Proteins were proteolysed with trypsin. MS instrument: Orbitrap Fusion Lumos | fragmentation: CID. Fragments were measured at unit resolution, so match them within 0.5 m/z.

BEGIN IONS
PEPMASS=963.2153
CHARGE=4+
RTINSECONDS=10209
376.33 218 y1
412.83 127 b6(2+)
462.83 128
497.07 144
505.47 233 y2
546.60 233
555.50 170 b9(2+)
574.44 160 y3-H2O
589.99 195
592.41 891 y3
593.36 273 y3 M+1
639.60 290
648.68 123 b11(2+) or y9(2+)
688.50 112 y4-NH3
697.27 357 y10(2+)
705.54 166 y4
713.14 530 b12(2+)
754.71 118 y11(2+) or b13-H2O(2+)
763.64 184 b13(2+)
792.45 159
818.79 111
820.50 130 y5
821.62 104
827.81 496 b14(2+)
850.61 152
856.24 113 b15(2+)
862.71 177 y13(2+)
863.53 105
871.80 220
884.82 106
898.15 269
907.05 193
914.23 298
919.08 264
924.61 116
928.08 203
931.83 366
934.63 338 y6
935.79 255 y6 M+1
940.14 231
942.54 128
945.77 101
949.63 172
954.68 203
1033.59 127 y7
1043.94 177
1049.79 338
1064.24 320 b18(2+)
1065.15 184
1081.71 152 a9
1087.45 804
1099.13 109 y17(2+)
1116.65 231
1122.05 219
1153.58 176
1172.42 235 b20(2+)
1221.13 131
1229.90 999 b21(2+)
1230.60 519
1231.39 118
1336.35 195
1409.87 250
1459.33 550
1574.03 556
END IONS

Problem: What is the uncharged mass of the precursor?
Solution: Taking the proton mass 1.00728 off the m/z and then multiplying by 4 gives 3848.832 Da.

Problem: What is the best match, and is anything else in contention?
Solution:
1. [+229.1629]-SVVGHDVSVSVETQGDDWDTDPDFVNDISEK[+229.1629]: 0.99

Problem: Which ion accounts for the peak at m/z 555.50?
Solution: It is b9(2+) at m/z 555.50: the first 9 residues (SVVGHDVSV), charge 2+.

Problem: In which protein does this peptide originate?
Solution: Hematopoietic lineage cell-specific protein (HCLS1, P14317), residues 4 to 34.

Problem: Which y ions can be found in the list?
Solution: y1, y2, y3, y4, y5, y6, y7, y10, y13 and y17.

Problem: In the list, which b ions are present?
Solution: b6, b9, b12, b13, b14, b15, b18, b20 and b21.